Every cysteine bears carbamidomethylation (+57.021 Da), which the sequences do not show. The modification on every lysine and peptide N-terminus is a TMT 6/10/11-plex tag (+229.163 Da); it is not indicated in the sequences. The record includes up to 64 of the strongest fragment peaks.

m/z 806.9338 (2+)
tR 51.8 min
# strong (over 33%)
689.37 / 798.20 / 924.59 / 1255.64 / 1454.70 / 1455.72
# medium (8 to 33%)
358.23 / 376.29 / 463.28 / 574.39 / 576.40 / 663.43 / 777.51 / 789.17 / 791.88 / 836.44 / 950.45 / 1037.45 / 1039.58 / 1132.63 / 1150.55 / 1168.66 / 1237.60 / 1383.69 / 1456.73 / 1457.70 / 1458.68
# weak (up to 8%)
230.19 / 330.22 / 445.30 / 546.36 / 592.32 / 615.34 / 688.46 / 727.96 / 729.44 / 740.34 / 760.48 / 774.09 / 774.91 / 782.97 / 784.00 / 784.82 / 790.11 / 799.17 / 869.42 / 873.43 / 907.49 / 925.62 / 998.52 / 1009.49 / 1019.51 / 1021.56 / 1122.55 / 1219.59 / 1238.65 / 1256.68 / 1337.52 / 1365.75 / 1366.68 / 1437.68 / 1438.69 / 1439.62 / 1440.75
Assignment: QSEDFNSLSK
Certainty: confident
Precursor mass error: +1.3 ppm
Cleavages seen: 9 of 9
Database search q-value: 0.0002
Protein: Kelch-like protein 25 (KLHL25, Q9H0H3)
Protein's organism: Homo sapiens
Observed mass: 1611.853 Da
Ion assignments:
  330.22 a1
  358.23 b1
  376.29 y1
  463.28 y2
  546.36 a3
  574.39 b3
  576.40 y3
  663.43 y4
  689.37 b4
  760.48 y5-NH3
  777.51 y5
  798.20 precursor-H2O²⁺
  836.44 b5
  907.49 y6-NH3
  924.59 y6
  925.62 y6 13C
  950.45 b6
  1009.49 a7
  1019.51 b7-H2O
  1021.56 y7-H2O
  1037.45 b7
  1039.58 y7
  1122.55 a8
  1132.63 b8-H2O
  1150.55 b8
  1168.66 y8
  1219.59 b9-H2O
  1237.60 b9
  1255.64 y9
  1256.68 y9 13C

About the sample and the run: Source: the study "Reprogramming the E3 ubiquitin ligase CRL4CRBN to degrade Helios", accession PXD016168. The biological material was derived from Homo sapiens. Recorded for this sample: run type: fraction series; strain: Jurkat; material: cells; health: T-cell acute lymphoblastic leukemia cell line; time: 4 hours; tmt channels: vehicle (DMSO) x3, ALV1 1 µM, ALV2 1 µM; fraction: 7. Protein digestion was performed with trypsin. Instrument and fragmentation method: Orbitrap Fusion Lumos, CID. Fragment tolerance: 0.5 m/z.